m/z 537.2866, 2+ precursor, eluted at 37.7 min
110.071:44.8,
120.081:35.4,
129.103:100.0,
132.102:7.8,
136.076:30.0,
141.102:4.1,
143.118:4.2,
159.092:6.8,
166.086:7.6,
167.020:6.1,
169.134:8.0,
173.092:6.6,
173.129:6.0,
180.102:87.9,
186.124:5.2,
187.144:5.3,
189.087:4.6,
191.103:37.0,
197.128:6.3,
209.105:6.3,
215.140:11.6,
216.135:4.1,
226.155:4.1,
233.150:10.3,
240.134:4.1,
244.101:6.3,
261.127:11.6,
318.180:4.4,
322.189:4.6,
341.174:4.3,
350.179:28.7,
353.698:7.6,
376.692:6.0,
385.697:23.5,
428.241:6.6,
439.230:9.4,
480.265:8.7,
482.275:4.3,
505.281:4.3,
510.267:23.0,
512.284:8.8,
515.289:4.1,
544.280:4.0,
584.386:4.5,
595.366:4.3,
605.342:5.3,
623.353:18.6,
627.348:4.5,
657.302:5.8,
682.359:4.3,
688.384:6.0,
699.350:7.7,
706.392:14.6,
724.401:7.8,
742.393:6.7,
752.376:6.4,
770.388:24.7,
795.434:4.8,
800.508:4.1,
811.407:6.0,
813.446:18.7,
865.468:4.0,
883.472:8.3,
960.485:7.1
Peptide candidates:
  LM[Oxidation]TTVHAITA (firm, 99%)
Modifications: oxidation on M2
Formula: C46H80N12O15S
Precursor mass error: -0.0 ppm
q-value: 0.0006
Taxon: Homo sapiens
Order taken from the database: T3-V5, T9-A10
Interpreted peaks: 110.071: immonium H; 191.103: y2; 350.179: b6^2+; 770.388: b7; 385.697: b7^2+; 813.446: y8; 706.392: b7-CH4SO; 261.127: b2; 439.230: internal TTVH; 512.284: y5; 883.472: b8; 699.350: b6; 960.485: y9; 742.393: a7; 173.092: y2-H2O; 752.376: b7-H2O; 197.128: b2-CH4SO; 376.692: b7-H2O^2+; 795.434: y8-H2O; 322.189: internal HAI; 341.174: b6-H2O^2+; 544.280: b5-H2O; 865.468: b8-H2O

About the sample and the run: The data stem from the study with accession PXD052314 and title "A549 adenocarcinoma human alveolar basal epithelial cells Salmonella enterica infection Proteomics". Species in the dataset: Escherichia coli and Homo sapiens. Sample conditions: strain: A549; material: cells. These are peptides measured without any protease digest. Acquired on Orbitrap Exploris 480 with HCD.